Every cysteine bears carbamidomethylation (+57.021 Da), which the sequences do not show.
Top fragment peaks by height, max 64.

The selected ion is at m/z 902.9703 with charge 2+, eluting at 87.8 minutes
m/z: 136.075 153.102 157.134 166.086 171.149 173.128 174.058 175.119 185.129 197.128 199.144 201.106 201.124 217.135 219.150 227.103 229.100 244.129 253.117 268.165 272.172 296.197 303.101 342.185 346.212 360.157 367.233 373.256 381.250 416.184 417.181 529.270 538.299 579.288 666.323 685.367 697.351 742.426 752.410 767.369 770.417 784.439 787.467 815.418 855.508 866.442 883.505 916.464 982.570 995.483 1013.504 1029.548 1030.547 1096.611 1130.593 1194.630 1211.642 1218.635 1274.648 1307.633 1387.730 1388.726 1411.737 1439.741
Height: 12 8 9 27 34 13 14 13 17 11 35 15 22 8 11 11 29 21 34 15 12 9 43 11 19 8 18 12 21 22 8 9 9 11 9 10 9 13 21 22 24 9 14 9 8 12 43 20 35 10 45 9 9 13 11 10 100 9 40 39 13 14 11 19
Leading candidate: VVFVTSHLVNDPMLSF
Confidence: 0.99
PTMs: none | Intensity explained: 38% | Cleavages seen: 10 of 15 | Residues whose order the peaks leave open: V4-H7, P12-M13
Ions assigned: y1 = 166.09; y2 = 253.12; b2 = 199.14; b3 = 346.21; b7 = 770.42; b8 = 883.51; b9 = 982.57; b10 = 1096.61; b11 = 1211.64; b13 = 1439.74; b7-H2O = 752.41; a2 = 171.15; a7 = 742.43; a8 = 855.51; a13 = 1411.74; int(PML) = 342.19

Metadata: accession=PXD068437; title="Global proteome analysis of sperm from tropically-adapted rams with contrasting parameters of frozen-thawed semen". The sample was sourced from Ovis aries. Sample conditions: strain: hair sheep. Proteins were digested with trypsin. Instrument used: Q Exactive Plus.